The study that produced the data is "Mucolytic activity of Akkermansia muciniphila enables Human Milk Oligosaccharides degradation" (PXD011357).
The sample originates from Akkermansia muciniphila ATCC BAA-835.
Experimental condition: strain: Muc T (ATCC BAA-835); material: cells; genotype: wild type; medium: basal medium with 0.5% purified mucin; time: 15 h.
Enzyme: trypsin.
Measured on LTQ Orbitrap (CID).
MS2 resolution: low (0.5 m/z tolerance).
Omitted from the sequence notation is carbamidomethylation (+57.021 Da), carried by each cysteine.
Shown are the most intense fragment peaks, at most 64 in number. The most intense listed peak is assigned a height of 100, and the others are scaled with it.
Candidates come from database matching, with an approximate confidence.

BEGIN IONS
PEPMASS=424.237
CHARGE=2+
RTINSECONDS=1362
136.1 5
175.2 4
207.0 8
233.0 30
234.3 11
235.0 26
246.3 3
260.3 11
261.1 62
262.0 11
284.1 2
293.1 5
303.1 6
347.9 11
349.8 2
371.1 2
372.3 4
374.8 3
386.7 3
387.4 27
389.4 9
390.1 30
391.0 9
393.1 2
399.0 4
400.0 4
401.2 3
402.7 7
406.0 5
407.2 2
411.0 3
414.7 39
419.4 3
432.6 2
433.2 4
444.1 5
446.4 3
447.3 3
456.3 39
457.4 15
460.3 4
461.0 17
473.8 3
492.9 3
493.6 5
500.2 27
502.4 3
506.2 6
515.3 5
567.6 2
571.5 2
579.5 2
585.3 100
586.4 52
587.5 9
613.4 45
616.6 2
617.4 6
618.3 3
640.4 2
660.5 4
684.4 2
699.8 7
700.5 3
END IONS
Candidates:
1. YAIIPDR	fairly high, 95%
Mods: none
Calculated mass: 846.4600 Da
Explained intensity: 22%
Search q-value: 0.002
Source protein: UDP-N-acetylmuramoyl-L-alanyl-D-glutamate--2,6-diaminopimelate ligase (murE, B2UPL3)
Protein's organism: Akkermansia muciniphila
Measured neutral mass: 846.459 Da
Order taken from the database: P5-R7
What each peak is: 500.2: y4 | 613.4: y5 | 684.4: y6 | 235.0: b2 | 461.0: b4 | 207.0: a2 | 414.7: precursor-H2O++